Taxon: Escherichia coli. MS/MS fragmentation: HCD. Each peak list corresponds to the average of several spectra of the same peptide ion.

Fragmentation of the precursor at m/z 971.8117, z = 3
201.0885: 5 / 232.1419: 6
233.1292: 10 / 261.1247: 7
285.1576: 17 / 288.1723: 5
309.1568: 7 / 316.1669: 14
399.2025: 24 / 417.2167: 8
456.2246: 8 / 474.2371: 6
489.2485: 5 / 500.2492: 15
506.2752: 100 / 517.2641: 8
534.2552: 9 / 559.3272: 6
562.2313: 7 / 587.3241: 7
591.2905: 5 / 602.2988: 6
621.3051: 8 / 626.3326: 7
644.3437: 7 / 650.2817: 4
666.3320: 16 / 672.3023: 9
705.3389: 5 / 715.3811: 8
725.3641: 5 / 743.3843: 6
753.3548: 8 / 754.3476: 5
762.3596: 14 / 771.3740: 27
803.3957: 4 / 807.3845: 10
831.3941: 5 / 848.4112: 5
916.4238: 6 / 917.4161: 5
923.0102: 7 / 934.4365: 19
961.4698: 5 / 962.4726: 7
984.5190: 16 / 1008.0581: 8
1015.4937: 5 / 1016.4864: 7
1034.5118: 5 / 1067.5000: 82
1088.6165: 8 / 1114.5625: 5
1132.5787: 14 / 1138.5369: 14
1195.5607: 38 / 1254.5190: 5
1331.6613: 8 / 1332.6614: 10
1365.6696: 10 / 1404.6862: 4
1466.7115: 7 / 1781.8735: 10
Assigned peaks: 506.2752 [y4+]; 621.3051 [y5+]; 807.3845 [y6+]; 1067.5000 [y8+]; 534.2552 [y8++]; 1138.5369 [y9+]; 1195.5607 [y10+]; 1365.6696 [y12+]; 1466.7115 [y13+]; 1781.8735 [y16+]; 672.3023 [b6+]; 771.3740 [b7+]; 934.4365 [b8+]; 1132.5787 [b10+]; 489.2485 [y4-NH3+]; 753.3548 [b7-H2O+]; 754.3476 [b7-NH3+]; 916.4238 [b8-H2O+]; 917.4161 [b8-NH3+]; 1015.4937 [b9-H2O+]; 1016.4864 [b9-NH3+]; 1114.5625 [b10-H2O+]; 743.3843 [a7+]; 233.1292 [internal-PY-CO]; 261.1247 [internal-PY]; 316.1669 [internal-PAF]; 417.2167 [internal-PAFT]; 474.2371 [internal-PAFTG]; 562.2313 [internal-PYWD]; 587.3241 [internal-PAFTGL]
Assignment: (+58.01)-VQNTNGVYVVPAFTGLGAPYWDPYAR - highly likely
Modified residues: carboxymethylation on the N-terminus | Share of listed intensity explained: 63% | Backbone bonds with an ion: 12 of 25 | Species: Escherichia coli